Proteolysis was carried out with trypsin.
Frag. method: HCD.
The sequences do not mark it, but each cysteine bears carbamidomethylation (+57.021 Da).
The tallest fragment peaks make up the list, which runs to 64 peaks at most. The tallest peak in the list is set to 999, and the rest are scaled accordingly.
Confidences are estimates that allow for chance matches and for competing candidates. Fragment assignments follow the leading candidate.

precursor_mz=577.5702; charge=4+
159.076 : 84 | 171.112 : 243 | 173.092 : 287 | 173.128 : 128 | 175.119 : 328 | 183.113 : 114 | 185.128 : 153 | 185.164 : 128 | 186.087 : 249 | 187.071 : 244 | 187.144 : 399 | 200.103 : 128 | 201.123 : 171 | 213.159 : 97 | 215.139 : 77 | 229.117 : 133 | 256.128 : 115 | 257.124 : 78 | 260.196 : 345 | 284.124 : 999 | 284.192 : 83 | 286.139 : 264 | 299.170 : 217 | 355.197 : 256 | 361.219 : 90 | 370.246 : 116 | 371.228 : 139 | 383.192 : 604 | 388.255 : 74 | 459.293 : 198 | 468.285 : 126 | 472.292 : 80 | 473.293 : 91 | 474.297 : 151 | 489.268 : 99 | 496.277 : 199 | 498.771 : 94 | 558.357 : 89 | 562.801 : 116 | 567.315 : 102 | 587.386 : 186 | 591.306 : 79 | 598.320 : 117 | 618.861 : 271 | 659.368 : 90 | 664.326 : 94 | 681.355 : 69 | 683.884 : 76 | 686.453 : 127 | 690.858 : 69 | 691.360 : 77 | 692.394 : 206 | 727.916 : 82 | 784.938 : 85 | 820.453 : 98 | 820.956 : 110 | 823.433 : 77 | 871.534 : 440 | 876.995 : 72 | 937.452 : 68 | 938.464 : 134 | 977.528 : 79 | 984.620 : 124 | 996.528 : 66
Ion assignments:
260.196	y2
388.255	y3
459.293	y4
558.357	y5
618.861	y11(2+)
692.394	y12(2+)
727.916	y13(2+)
784.938	y14(2+)
820.453	y15(2+)
876.995	y16(2+)
173.092	b2
370.246	y3-18
371.228	y3-17
683.884	y12-17(2+)
820.956	y15(2+) isotope
Assignment: ATPGEVLANAFGLRHSQVAQIK
Estimated confidence: 99%
Modifications: none
Monoisotopic mass: 2306.2495 Da
Precursor error: +0.9 ppm
Intensity explained: 21%
Backbone bonds with an ion: 11 of 21
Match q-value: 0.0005
Neutral mass: 2306.252 Da
Residues the ladder does not order: A1-T2, P3-V6, G12-Q17, I21-K22
Apparently also in the isolation window: VAIGQVLLSVR (2+, m/z 577.87): b2 171.112, y1 175.119, y3 361.219, y5 587.386, y6 686.453, y8 871.534, y9 984.620